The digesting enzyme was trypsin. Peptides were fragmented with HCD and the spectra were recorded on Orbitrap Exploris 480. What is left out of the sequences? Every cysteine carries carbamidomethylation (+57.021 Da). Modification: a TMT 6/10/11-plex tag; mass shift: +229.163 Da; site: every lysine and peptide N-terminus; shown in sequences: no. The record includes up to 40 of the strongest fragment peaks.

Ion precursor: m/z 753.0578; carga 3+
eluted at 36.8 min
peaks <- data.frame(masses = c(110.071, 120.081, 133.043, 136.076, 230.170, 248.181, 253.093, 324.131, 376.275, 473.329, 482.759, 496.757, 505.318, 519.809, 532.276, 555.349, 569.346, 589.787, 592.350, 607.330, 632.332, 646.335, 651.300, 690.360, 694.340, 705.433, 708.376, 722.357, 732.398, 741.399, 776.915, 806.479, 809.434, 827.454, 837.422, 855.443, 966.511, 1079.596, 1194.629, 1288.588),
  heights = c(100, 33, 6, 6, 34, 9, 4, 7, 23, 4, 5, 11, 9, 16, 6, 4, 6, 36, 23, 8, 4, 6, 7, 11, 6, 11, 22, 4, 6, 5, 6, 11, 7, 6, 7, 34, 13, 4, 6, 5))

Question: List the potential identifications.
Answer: ETFTFHADICTLSEK
Estimated probability: 99%

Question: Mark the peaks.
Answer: 110.071 [imm(H)], 589.787 [b8++], 855.443 [b5], 230.170 [whole tag], 120.081 [imm(F)], 376.275 [y1], 592.350 [y3], 708.376 [b4], 966.511 [y6], 690.360 [b4-H2O], 496.757 [b6++], 806.479 [y5], 705.433 [y4], 505.318 [y2], 607.330 [b3], 324.131 [internal HAD], 827.454 [a5], 532.276 [b7++], 1194.629 [y8], 133.043 [imm(C(cam))], 646.335 [b9++], 1079.596 [y7]

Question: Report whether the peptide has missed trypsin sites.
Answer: There are none.

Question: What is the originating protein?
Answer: Albumin (ALB, P02768), residues 529 to 543.

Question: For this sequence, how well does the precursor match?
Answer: From the calculated m/z, 753.0573, an error of +0.6 ppm follows.

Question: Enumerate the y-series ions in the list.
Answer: y1, y2, y3, y4, y5, y6, y7 and y8.